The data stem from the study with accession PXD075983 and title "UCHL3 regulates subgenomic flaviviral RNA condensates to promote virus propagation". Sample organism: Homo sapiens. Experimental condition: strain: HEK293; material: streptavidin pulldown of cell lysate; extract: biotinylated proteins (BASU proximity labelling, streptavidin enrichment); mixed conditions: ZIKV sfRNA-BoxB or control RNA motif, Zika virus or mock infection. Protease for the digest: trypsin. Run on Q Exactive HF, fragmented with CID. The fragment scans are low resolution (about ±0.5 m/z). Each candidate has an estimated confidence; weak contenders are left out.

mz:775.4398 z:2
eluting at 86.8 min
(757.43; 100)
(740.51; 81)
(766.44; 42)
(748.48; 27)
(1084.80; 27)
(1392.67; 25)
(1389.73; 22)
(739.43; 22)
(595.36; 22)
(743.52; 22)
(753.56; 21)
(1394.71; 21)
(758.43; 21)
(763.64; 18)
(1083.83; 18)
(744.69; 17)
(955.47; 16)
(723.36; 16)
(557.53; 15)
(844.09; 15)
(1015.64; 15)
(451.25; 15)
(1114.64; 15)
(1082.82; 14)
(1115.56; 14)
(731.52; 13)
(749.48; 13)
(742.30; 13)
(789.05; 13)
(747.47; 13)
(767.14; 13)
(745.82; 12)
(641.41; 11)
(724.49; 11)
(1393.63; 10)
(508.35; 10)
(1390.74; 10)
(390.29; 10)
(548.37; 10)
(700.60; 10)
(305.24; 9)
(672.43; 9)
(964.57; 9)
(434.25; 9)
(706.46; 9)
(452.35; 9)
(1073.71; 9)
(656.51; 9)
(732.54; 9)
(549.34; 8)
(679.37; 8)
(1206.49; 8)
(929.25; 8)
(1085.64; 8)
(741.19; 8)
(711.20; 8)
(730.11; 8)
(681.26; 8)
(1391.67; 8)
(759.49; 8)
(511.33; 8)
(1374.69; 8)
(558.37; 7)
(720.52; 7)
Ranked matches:
1. [+304.2071]-SLSSFESGK[+304.2071], 90%
Chemical formula: C56[13C]14H114N12[15N]4O22 | Mass error: +0.4 ppm | Intensity explained: 13% | Bond coverage: 4 of 8 | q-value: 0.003 | Protein match: Serine/threonine-protein kinase SMG1 (SMG1, Q96Q15) | Location: 1233-1241 | Taxon: Homo sapiens | Observed mass: 1548.865 Da | Stretches of unproven order: S1-S4, F5-E6
Peak assignments:
- y(1)-NH3, 434.25
- y(1), 451.25
- y(2), 508.35
- y(3), 595.36
- b(4), 679.37
- y(4)-H2O, 706.46
- prec-H2O++, 766.44
- b(6), 955.47